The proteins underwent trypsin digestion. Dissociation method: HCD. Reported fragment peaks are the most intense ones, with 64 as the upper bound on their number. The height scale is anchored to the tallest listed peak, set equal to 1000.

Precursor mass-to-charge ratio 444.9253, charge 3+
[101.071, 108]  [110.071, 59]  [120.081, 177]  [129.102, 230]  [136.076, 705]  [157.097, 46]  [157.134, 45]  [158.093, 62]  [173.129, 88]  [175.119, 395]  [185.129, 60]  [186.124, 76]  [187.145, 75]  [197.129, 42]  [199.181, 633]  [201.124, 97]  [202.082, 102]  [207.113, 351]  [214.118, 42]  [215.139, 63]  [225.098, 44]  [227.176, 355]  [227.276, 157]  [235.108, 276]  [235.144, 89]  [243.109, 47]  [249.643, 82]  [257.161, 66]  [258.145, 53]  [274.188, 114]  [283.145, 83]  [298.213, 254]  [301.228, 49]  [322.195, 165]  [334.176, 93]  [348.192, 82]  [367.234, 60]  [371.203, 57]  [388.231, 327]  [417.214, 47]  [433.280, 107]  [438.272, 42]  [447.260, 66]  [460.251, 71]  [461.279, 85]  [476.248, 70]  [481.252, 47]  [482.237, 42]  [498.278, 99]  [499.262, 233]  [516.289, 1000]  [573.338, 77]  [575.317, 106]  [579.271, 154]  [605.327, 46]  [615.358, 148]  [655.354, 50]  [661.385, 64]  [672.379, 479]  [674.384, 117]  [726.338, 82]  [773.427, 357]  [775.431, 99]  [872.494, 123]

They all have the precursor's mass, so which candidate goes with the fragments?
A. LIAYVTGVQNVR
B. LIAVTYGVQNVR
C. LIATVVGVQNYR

The answer is A. Matched b and y fragment ions: 11 for A, 9 for B and 3 for C.

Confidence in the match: 99%
Peak labels:
y4: 516.289
Imm-Y: 136.076
a2: 199.181
y6: 672.379
y1: 175.119
y7: 773.427
b2: 227.176
int(AY-CO): 207.113
y3: 388.231
int(AY): 235.108
b3: 298.213
y4-NH3: 499.262
int(GV-CO): 129.102
y5: 615.358
y8: 872.494
y2: 274.188
Imm-Q: 101.071
a4: 433.280
y4-H2O: 498.278
int(VT): 201.124
int(AYV): 334.176
int(VT-CO): 173.129
b4: 461.279
int(IAY): 348.192
int(NV-CO): 186.124
int(IAYV): 447.260
y2-NH3: 257.161
y1-NH3: 158.093
int(IA): 185.129
y3-NH3: 371.203
int(VTG): 258.145
y6-NH3: 655.354
int(QN): 243.109
int(GV): 157.097
int(IA-CO): 157.134
int(NV): 214.118